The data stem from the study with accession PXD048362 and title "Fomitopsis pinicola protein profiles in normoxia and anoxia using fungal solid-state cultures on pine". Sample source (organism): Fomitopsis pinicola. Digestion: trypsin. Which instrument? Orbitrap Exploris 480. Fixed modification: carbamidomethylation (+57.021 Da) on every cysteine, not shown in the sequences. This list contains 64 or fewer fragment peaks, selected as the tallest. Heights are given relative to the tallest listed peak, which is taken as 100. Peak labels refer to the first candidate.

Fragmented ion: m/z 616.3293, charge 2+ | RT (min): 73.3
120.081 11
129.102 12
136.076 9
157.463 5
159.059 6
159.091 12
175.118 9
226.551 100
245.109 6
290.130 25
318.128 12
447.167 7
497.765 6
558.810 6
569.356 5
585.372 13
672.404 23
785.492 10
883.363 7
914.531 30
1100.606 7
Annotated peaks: 175.118 -> y1, 585.372 -> y5, 672.404 -> y6, 785.492 -> y7, 914.531 -> y8, 1100.606 -> y9, 318.128 -> b2, 447.167 -> b3, 290.130 -> a2, 159.091 -> immonium W
ID: MWEISPTLVR
Reliability: 99%
Formula: C56H90N14O15S
Monoisotopic mass: 1230.6431 Da
Precursor error: +0.8 ppm
Bonds covered: 6 of 9
Precursor neutral mass: 1230.644 Da
Stretches of unproven order: P6-V9